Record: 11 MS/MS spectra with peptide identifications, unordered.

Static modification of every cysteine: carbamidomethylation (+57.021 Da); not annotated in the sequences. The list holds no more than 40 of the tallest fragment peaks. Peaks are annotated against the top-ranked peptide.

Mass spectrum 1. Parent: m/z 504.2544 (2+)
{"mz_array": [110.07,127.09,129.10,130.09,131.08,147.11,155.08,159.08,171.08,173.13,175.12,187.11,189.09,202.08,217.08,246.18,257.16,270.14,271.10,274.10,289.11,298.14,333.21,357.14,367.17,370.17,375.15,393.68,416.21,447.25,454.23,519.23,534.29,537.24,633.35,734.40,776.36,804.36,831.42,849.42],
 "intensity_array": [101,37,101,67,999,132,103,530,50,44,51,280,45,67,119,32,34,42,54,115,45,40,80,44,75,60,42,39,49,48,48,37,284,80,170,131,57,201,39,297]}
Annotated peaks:
147.11 y1 +K
246.18 y2 +V
333.21 y3 +S
447.25 y4 +N
534.29 y5 +S
633.35 y6 +V
734.40 y7 +T
849.42 y8 +D
159.08 b2 +SA
274.10 b3 +D
375.15 b4 +T
129.10 y1-H2O
130.09 y1-NH3
831.42 y8-H2O
416.21 y8-H2O^2
357.14 b4-H2O
131.08 a2
187.11 int VS
189.09 int DT-CO
202.08 int SN
217.08 int DT
271.10 int SNS-H2O
289.11 int SNS
Sequences that fit:
#1 SADTVSNSVK	99%
PTMs: none

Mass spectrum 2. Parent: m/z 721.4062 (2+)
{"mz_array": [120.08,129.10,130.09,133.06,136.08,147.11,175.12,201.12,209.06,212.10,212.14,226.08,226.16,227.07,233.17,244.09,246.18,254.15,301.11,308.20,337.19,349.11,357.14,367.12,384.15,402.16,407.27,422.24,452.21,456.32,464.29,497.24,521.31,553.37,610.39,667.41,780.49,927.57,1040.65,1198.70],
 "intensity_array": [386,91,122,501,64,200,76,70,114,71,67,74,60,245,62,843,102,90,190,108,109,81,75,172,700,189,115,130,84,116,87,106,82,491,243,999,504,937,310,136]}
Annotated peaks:
147.11 y1 +K
246.18 y2 +V
456.32 y4 +PL
553.37 y5 +P
610.39 y6 +G
667.41 y7 +G
780.49 y8 +L
927.57 y9 +F
464.29 y9^2
1040.65 y10 +I
244.09 b2 +DQ
301.11 b3 +G
402.16 b4 +T
129.10 y1-H2O
130.09 y1-NH3
226.08 b2-H2O
227.07 b2-NH3
384.15 b4-H2O
497.24 b5-H2O
212.10 int GGP
308.20 int PPL
407.27 int PPLV
120.08 immonium F
Sequences that fit:
#1 DQGTIFLGGPPLVK	99%
PTMs: none

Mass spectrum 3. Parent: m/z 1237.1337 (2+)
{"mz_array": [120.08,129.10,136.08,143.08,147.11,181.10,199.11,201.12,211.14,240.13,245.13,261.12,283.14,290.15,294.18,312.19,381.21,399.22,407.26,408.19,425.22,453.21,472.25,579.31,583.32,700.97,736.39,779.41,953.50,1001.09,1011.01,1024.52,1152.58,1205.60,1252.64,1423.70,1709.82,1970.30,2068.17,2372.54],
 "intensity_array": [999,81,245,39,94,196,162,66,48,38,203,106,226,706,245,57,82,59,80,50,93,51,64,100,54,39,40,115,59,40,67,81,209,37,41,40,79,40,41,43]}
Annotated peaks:
147.11 y1 +K
294.18 y2 +F
407.26 y3 +L
579.31 y5 +GD
779.41 y7 +SL
953.50 y9 +SS
1024.52 y10 +A
1152.58 y12 +GA
1011.01 y21^2
143.08 b2 +AA
290.15 b3 +F
453.21 b4 +Y
129.10 y1-H2O
1205.60 b12-NH3
425.22 a4
181.10 int PT-H2O
199.11 int PT
201.12 int IS
261.12 int YP
312.19 int PTI
399.22 int PTIS
120.08 immonium F
136.08 immonium Y
Sequences that fit:
#1 AAFYPTISLSGNVGAASSSLGDLFK	90%
PTMs: none

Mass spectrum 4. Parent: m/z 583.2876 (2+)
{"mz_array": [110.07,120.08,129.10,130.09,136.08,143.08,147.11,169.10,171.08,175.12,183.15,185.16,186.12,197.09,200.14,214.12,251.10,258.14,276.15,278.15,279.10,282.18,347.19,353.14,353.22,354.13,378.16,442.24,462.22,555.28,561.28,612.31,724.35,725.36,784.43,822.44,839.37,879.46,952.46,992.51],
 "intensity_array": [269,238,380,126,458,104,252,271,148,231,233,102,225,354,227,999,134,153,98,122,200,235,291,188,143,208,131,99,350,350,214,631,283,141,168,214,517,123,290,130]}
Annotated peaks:
147.11 y1 +K
276.15 y2 +E
347.19 y3 +A
462.22 y4 +D
561.28 y5 +V
724.35 y6 +Y
839.37 y7 +D
952.46 y8 +I
214.12 b2 +VN
129.10 y1-H2O
130.09 y1-NH3
258.14 y2-H2O
197.09 b2-NH3
186.12 a2
251.10 int DY-CO
279.10 int DY
378.16 int DYV
136.08 immonium Y
Sequences that fit:
#1 VNIDYVDAEK	99%
PTMs: none

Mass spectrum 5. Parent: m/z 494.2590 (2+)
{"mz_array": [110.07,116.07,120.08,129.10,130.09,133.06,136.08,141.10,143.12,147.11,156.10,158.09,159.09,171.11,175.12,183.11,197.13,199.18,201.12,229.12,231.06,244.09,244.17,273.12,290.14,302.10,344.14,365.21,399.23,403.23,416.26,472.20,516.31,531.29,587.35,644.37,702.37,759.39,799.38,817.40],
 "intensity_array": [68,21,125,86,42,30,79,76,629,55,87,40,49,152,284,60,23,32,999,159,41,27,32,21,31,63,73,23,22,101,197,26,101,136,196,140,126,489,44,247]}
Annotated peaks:
175.12 y1 +R
290.14 y2 +D
403.23 y3 +L
516.31 y4 +L
587.35 y5 +A
702.37 y6 +D
817.40 y7 +D
171.11 b2 +GL
472.20 b5 +DDA
158.09 y1-NH3
273.12 y2-NH3
799.38 y7-H2O
143.12 a2
302.10 int DDA
344.14 int LDD
Sequences that fit:
#1 GLDDALLDR	99%
PTMs: none

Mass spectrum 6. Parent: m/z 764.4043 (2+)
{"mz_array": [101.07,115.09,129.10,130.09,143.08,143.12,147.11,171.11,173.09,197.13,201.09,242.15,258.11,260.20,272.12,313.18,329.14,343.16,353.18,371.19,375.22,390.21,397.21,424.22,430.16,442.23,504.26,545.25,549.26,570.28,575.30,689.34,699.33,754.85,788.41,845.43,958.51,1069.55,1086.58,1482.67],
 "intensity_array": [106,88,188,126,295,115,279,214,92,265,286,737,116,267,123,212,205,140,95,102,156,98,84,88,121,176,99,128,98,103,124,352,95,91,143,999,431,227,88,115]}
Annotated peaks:
147.11 y1 +K
260.20 y2 +I
375.22 y3 +D
504.26 y4 +E
575.30 y5 +A
689.34 y6 +N
788.41 y7 +V
845.43 y8 +G
958.51 y9 +L
1086.58 y10 +Q
143.08 b2 +AA
242.15 b3 +V
313.18 b4 +A
442.23 b5 +E
570.28 b6 +Q
129.10 y1-H2O
130.09 y1-NH3
1069.55 y10-NH3
424.22 b5-H2O
115.09 a2
143.12 int AV-CO
171.11 int AV
173.09 int AE-CO
201.09 int AE
258.11 int EQ
329.14 int AEQ
353.18 int EQL-H2O
371.19 int EQL
430.16 int NAED
101.07 immonium Q
Sequences that fit:
#1 AAVAEQLGVNAEDIK	99%
PTMs: none

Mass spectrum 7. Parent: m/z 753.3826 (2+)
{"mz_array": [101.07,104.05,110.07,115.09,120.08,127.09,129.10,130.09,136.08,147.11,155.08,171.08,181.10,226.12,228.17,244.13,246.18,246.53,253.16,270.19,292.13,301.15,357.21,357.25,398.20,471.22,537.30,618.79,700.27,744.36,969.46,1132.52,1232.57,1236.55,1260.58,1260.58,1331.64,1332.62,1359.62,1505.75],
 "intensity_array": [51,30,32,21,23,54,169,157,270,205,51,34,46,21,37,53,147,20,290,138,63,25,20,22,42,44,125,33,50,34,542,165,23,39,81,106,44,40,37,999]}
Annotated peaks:
147.11 y1 +K
246.18 y2 +V
537.30 y4 +YQ
618.79 y11^2
270.19 b2 +LR
969.46 b9
1132.52 b10 +Y
1260.58 b11 +Q
129.10 y1-H2O
130.09 y1-NH3
228.17 y2-H2O
357.21 y3-NH3
253.16 b2-NH3
1505.75 p
127.09 int PG-CO
155.08 int PG
292.13 int YQ
101.07 immonium Q
136.08 immonium Y
Sequences that fit:
#1 LRPGTEEADYQVK	90%
PTMs: none

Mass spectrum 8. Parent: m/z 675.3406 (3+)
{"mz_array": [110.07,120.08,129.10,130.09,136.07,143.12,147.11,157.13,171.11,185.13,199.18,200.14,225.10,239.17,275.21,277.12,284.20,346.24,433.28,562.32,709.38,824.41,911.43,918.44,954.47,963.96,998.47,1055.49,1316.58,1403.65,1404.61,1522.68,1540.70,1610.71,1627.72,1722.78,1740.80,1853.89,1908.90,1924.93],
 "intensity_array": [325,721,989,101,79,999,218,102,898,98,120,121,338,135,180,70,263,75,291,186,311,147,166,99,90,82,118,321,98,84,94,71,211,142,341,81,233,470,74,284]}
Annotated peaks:
147.11 y1 +K
275.21 y2 +K
346.24 y3 +A
433.28 y4 +S
562.32 y5 +E
709.38 y6 +F
824.41 y7 +D
911.43 y8 +S
998.47 y9 +S
1055.49 y10 +G
1403.65 y13 +SNF
1540.70 y14 +H
1627.72 y15 +S
1740.80 y16 +L
1853.89 y17 +L
1924.93 y18 +A
171.11 b2 +VA
284.20 b3 +L
129.10 y1-H2O
130.09 y1-NH3
1522.68 y14-H2O
1610.71 y15-NH3
1722.78 y16-H2O
918.44 y17-H2O^2
954.47 y18-NH3^2
143.12 a2
157.13 int AL-CO
185.13 int AL
200.14 int AK
225.10 int SH
277.12 int FE
110.07 immonium H
120.08 immonium F
Sequences that fit:
#1 VALLSHSNFGSSDFESAKK	99%
PTMs: none

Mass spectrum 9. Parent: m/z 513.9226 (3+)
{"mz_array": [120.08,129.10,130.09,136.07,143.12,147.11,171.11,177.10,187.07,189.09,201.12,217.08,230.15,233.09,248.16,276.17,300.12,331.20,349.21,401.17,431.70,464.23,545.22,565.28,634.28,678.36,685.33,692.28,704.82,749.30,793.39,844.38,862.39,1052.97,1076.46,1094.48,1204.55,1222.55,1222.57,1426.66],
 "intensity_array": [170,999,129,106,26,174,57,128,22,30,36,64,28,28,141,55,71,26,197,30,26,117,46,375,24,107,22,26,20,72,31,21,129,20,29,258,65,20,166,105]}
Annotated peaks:
147.11 y1 +K
248.16 y2 +T
349.21 y3 +T
464.23 y4 +D
565.28 y5 +T
678.36 y6 +L
793.39 y7 +D
1094.48 y10 +GED
1222.57 y11 +K
685.33 y12^2 +F
1426.66 y13 +G
171.11 b2 +IG
862.39 b8
431.70 b8^2
129.10 y1-H2O
130.09 y1-NH3
230.15 y2-H2O
331.20 y3-H2O
1076.46 y10-H2O
1204.55 y11-H2O
704.82 y13-H2O^2
844.38 b8-H2O
143.12 a2
187.07 int GE
189.09 int TD-CO
217.08 int TD
276.17 int FK
120.08 immonium F
Sequences that fit:
#1 IGFKGEDDLTDTTK	99%
PTMs: none

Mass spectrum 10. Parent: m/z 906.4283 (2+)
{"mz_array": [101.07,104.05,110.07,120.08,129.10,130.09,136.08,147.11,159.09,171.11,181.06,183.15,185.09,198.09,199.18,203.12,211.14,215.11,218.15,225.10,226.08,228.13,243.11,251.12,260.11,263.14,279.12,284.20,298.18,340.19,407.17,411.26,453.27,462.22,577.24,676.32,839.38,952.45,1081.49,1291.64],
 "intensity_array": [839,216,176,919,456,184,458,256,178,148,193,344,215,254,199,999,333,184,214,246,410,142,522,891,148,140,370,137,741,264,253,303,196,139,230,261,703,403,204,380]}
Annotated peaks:
147.11 y1 +K
218.15 y2 +A
462.22 y4 +DE
577.24 y5 +D
676.32 y6 +V
839.38 y7 +Y
952.45 y8 +I
1081.49 y9 +E
1291.64 y11 +PL
279.12 b2 +FM
407.17 b3 +Q
129.10 y1-H2O
130.09 y1-NH3
251.12 a2
183.15 int PL-CO
211.14 int PL
215.11 int QN-CO
243.11 int QN
260.11 int MQ
263.14 int YV
340.19 int PLE
101.07 immonium Q
104.05 immonium M
120.08 immonium F
136.08 immonium Y
Sequences that fit:
#1 FMQNPLEIYVDDEAK	99%
PTMs: none | From protein: RNA helicase (DASC09_051040, A0AAV5QSS6) | Residues: 249-263

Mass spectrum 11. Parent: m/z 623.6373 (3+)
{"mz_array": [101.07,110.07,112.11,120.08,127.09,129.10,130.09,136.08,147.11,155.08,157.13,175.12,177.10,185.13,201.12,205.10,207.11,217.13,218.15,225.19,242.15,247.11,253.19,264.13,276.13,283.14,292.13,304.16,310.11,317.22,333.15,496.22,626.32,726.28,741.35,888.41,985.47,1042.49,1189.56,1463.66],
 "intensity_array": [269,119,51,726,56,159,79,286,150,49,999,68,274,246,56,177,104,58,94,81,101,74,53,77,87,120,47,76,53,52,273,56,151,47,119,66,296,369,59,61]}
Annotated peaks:
147.11 y1 +K
218.15 y2 +A
317.22 y3 +V
626.32 y6 +GHD
741.35 y7 +D
888.41 y8 +F
985.47 y9 +P
1042.49 y10 +G
1189.56 y11 +F
185.13 b2 +AI
242.15 b3 +G
129.10 y1-H2O
130.09 y1-NH3
201.12 y2-NH3
1463.66 y13-NH3
157.13 a2
127.09 int GP-CO
155.08 int GP
177.10 int GF-CO
205.10 int GF
264.13 int QY-CO
276.13 int FQ
292.13 int QY
310.11 int DGH
333.15 int GFQ
496.22 int GFQY
101.07 immonium Q
110.07 immonium H
120.08 immonium F
136.08 immonium Y
Sequences that fit:
#1 AIGFQYFGPFDGHDVAK	99%
PTMs: none

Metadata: Digestion: trypsin. The experiment used Q Exactive as its mass spectrometer. Note that fragments of known charge are reported as if singly charged.